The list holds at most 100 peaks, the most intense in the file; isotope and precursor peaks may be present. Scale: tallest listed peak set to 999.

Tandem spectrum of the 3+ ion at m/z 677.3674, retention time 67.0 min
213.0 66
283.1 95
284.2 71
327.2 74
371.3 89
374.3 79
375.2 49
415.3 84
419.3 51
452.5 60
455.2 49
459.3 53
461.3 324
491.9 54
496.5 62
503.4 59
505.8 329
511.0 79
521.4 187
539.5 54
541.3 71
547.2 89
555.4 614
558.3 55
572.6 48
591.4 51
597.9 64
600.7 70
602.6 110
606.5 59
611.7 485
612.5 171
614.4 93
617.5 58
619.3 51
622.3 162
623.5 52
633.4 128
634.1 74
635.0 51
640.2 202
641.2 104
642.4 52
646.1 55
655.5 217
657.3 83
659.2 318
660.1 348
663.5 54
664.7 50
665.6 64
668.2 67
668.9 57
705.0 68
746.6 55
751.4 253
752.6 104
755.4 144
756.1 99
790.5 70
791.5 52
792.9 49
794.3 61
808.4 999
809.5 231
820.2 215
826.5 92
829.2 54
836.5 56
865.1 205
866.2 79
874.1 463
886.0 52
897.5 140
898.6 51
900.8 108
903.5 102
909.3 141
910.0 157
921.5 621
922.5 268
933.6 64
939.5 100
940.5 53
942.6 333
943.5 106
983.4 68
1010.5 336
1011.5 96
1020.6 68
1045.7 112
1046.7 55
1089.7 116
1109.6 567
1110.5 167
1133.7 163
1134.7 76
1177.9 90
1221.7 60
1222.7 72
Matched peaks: {"374.3": "y3 +NIK", "521.4": "y4 +F", "622.3": "y5 +T", "751.4": "y6 +E", "808.4": "y7 +G", "921.5": "y8 +I", "461.3": "y8^2", "1020.6": "y9 +V", "511.0": "y9^2", "1133.7": "y10 +L", "874.1": "y16^2", "909.3": "y17^2 +A", "897.5": "b9", "1010.5": "b10 +L", "505.8": "b10^2", "1109.6": "b11 +V", "555.4": "b11^2", "1222.7": "b12 +I", "611.7": "b12^2", "705.0": "b14^2 +GE", "886.0": "b17^2 +TFN", "942.6": "b18^2 +I", "790.5": "y7-H2O", "903.5": "y8-H2O", "865.1": "y16-H2O^2", "755.4": "b15^2 or a8", "623.5": "y5 isotope", "752.6": "y6 isotope", "809.5": "y7 isotope", "898.6": "b9 isotope", "922.5": "y8 isotope", "1011.5": "b10 isotope", "1110.5": "b11 isotope", "1134.7": "y10 isotope"}
Possible sequences:
1) VLAPN[Deamidated]GTENLVIGETFNIK: moderate, 75%
2) VLAPNGTEN[Deamidated]LVIGETFNIK: very weak, 20%
Measured neutral mass: 2029.080 Da

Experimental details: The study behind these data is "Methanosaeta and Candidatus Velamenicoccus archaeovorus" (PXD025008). The sample: run type: fraction series; organism: Methanosaeta and Candidatus Velamenicoccus archaeovorus (enrichment culture); material: cells; medium: methanogenic medium with limonene as carbon source; fraction: gel slice 02. Protease: trypsin. Instrument: LTQ Orbitrap Velos; fragmentation: CID. Fragment tolerance: 0.5 m/z.